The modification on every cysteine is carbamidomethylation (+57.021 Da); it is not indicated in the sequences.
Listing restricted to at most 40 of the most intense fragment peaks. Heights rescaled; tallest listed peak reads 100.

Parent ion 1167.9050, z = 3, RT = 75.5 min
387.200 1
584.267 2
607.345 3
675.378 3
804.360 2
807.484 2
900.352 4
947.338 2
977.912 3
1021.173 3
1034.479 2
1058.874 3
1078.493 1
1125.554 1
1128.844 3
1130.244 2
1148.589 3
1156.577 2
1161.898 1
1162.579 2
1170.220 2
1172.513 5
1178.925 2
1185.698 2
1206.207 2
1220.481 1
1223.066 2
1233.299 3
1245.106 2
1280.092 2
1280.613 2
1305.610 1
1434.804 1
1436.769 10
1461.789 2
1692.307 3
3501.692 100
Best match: NPDGSIGYNAHMPSNDQGVISPTAAISSIVYTPK
Match probability: 60%
Measured neutral mass: 3500.693 Da
Ions assigned:
  607.345 y(5)+
  1434.804 y(14)+
  584.267 b(6)+
  804.360 b(8)+
  977.912 b(19)++
  1034.479 b(20)++
  1161.898 precursor-H2O+++
  3501.692 precursor+

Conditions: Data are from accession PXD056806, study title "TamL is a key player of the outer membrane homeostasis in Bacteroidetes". The analysed material came from Flavobacterium johnsoniae. Sample details: medium: CYE medium. The digest was prepared with trypsin. Data were collected on timsTOF Pro.